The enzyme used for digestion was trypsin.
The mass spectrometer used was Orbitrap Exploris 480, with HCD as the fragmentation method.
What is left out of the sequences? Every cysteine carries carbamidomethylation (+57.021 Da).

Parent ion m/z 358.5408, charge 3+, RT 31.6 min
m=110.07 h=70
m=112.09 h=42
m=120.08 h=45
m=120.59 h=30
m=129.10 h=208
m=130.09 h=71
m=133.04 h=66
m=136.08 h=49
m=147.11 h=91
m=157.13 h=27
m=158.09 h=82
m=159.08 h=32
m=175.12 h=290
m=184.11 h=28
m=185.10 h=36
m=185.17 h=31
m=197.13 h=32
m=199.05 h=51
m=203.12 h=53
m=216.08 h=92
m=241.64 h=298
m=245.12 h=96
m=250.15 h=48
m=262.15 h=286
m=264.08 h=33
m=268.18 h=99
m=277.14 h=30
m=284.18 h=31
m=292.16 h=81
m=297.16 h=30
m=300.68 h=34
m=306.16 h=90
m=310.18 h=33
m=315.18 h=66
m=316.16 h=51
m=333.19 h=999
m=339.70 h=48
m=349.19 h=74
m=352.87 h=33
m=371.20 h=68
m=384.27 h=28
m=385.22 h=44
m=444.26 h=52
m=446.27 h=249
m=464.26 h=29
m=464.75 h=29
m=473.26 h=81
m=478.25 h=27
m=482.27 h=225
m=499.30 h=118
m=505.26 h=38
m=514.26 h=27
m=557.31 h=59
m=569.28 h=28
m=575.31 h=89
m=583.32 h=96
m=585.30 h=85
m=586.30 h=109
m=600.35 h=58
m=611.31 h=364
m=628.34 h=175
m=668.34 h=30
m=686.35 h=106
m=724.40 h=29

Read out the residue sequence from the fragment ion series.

Precursor: m/z 358.5408; charge: 3+; neutral mass: 1072.601 Da.

y series, C-terminal residue first, counted from water plus a proton (19.018):
y1 175.12: +156.10 = R
y2 262.15: +87.03 = S
y3 333.19: +71.04 = A
y4 446.27: +113.08 = L/I
y5 575.31: +129.04 = E
Beyond the last y ion, up to the whole peptide (MH+): 498.30 = a stretch that the mass alone does not identify

b series read N-terminus first; origin at a proton (1.007):
b(n) 384.27: +383.26 = a stretch that the mass alone does not identify
b(n) 499.30: +115.03 = D
b(n) 628.34: +129.04 = E

Combined: [383.26]DELASR. These steps give only the mass of each gap. I and L are not distinguished.

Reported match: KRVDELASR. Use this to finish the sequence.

383.26 Da is KRV, whose residues add up to 383.264.
Peptide mass: 1072.599 Da (calculated).

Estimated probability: 0.99
Peak annotations: 112.09 is immonium R-NH3 | 158.09 is y(1)-NH3 | 159.08 is internal AS | 175.12 is y(1) | 241.64 is b(4)-NH3++ | 245.12 is y(2)-NH3 | 250.15 is b(4)++ | 262.15 is y(2) | 268.18 is b(2)-NH3 | 306.16 is b(5)-NH3++ | 315.18 is y(3)-H2O | 316.16 is y(3)-NH3 | 333.19 is y(3) | 352.87 is parent-NH3+++ | 371.20 is internal RVD | 384.27 is b(3) | 446.27 is y(4) | 464.26 is y(8)-H2O++ | 473.26 is y(8)++ | 482.27 is b(4)-NH3 | 499.30 is b(4) | 557.31 is y(5)-H2O | 575.31 is y(5) | 600.35 is a(5) | 611.31 is b(5)-NH3 | 628.34 is b(5) | 724.40 is b(6)-NH3
Probably mixed in: CMVTAEHTK [z=3] - 147.11 is y(1) | 385.22 is y(3) | 514.26 is y(4) | 585.30 is y(5) | 686.35 is y(6)